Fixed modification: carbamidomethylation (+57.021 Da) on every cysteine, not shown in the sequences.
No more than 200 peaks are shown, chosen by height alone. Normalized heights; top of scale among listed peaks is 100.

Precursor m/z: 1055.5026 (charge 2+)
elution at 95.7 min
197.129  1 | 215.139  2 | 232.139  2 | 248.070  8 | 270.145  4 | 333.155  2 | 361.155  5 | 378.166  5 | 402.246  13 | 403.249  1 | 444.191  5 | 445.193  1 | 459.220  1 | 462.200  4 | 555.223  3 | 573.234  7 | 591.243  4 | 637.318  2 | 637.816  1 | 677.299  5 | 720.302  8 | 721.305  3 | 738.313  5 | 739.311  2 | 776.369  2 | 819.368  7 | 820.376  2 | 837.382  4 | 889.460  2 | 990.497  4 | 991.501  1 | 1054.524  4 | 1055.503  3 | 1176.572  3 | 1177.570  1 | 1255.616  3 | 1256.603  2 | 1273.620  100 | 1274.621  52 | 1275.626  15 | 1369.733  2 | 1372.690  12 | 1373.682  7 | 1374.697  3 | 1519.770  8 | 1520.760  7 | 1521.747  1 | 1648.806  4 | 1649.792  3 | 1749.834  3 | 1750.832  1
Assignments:
m/z 232.139: y_2
m/z 402.246: y_4
m/z 677.299: y_6
m/z 776.369: y_7
m/z 889.460: y_8
m/z 990.497: y_9
m/z 1176.572: y_11
m/z 1273.620: y_12
m/z 637.318: y_12++
m/z 1372.690: y_13
m/z 1519.770: y_14
m/z 1648.806: y_15
m/z 1749.834: y_16
m/z 248.070: b_2
m/z 361.155: b_3
m/z 462.200: b_4
m/z 591.243: b_5
m/z 738.313: b_6
m/z 837.382: b_7
m/z 1255.616: y_12-H2O
m/z 1256.603: y_12-NH3
m/z 444.191: b_4-H2O
m/z 573.234: b_5-H2O
m/z 720.302: b_6-H2O
m/z 819.368: b_7-H2O
m/z 333.155: a_3
m/z 1055.503: p++
m/z 197.129: int. VP
m/z 215.139: int. LT
m/z 378.166: int. TEF
m/z 403.249: y_4 isotope
m/z 445.193: b_4-H2O isotope
m/z 637.816: y_12++ isotope
m/z 721.305: b_6-H2O isotope
m/z 739.311: b_6 isotope
m/z 820.376: b_7-H2O isotope
m/z 991.501: y_9 isotope
m/z 1177.570: y_11 isotope
m/z 1274.621: y_12 isotope
m/z 1275.626: y_12 2nd isotope
m/z 1373.682: y_13 isotope
m/z 1374.697: y_13 2nd isotope
m/z 1750.832: y_16 isotope
Match: SCLTEFVPGETLVCN[Deamidated]GLGR
P(correct): 99%
Formula: C89H144N24O31S2; Precursor error: +1.7 ppm; Bonds covered: 13 of 18; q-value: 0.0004; Organism: Giardia intestinalis; Neutral mass: 2108.991 Da

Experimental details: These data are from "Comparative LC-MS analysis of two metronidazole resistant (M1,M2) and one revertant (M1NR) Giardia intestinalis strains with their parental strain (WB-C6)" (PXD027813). Species of origin: Giardia lamblia ATCC 50803. The protease here was trypsin. Spectra were recorded on Q Exactive Plus using HCD fragmentation.